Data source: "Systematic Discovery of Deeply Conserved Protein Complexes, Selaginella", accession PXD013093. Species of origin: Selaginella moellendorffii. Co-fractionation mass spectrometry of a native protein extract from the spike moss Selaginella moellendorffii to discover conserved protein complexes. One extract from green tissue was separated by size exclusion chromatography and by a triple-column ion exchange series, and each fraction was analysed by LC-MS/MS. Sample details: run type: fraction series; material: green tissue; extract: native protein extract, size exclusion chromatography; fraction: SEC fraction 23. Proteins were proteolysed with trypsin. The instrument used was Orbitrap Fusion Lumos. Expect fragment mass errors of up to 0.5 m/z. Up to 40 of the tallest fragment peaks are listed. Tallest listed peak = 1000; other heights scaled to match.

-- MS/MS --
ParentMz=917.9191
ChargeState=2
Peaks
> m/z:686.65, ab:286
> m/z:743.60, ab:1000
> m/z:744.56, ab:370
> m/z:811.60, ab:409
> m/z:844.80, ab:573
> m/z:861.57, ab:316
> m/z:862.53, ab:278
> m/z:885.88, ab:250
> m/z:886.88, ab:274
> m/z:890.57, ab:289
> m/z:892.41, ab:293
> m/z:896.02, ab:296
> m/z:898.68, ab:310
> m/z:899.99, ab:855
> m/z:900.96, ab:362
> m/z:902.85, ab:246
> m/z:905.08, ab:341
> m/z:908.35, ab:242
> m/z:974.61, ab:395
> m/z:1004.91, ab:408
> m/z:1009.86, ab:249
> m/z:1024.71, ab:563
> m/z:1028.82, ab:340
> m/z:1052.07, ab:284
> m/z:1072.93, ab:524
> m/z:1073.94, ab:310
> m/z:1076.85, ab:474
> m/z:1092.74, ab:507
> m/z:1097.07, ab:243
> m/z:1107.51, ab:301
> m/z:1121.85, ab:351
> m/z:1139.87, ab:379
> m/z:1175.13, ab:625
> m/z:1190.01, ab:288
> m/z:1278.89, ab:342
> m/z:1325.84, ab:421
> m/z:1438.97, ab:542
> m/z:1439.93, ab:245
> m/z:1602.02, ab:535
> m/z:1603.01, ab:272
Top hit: QLQSQEFYDWLYSQ
Estimated confidence: 0.98
PTMs: none
Formula: C85H115N19O27
Precursor error: +1.5 ppm
Intensity explained: 30%
Backbone bonds with an ion: 7 of 13
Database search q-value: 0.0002
Observed mass: 1833.824 Da
Residues the ladder does not order: Q1-E6, S13-Q14
What each peak is:
y6: 811.60
y7: 974.61
y8: 1121.85
b7: 861.57
b8: 1024.71
b9: 1139.87
b10: 1325.84
b11: 1438.97
b12: 1602.02
a6: 686.65
b11 13C: 1439.93
b12 13C: 1603.01